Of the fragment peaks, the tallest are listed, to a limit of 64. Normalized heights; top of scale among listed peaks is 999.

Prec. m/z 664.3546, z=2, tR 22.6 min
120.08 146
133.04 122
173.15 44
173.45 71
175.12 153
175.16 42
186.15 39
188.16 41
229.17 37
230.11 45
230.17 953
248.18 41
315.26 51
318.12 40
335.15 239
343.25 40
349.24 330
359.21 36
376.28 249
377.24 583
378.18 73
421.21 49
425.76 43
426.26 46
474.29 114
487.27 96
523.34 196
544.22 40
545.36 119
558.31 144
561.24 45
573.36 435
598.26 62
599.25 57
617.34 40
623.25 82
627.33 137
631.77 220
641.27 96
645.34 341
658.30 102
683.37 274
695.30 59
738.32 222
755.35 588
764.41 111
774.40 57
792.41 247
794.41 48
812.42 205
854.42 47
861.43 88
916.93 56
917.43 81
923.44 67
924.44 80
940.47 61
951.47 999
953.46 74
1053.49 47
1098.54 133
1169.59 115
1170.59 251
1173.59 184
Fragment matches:
  175.12 y1 +R
  335.15 y2 +C[+57.0215]
  561.24 y4 +PE
  658.30 y5 +P
  755.35 y6 +P
  378.18 y6++
  854.42 y7 +V
  951.47 y8 +P
  377.24 b1 +[+229.1629]-F
  474.29 b2 +P
  573.36 b3 +V
  318.12 y2-NH3
  544.22 y4-NH3
  641.27 y5-NH3
  738.32 y6-NH3
  349.24 a1
  545.36 a3
  421.21 internal PPPE
  120.08 imm F
  133.04 imm C(cam)
  230.17 cleaved tag
ID: [+229.1629]-FPVPPPEC[+57.0215]R (confident)
Share of listed intensity explained: 55%
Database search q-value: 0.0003
Residues the ladder does not order: P6-E7

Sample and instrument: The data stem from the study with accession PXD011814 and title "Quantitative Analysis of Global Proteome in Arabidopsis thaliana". Species: Arabidopsis thaliana. Sample conditions: material: seedling. Cleaved with trypsin. Spectra were recorded on Q Exactive using HCD fragmentation.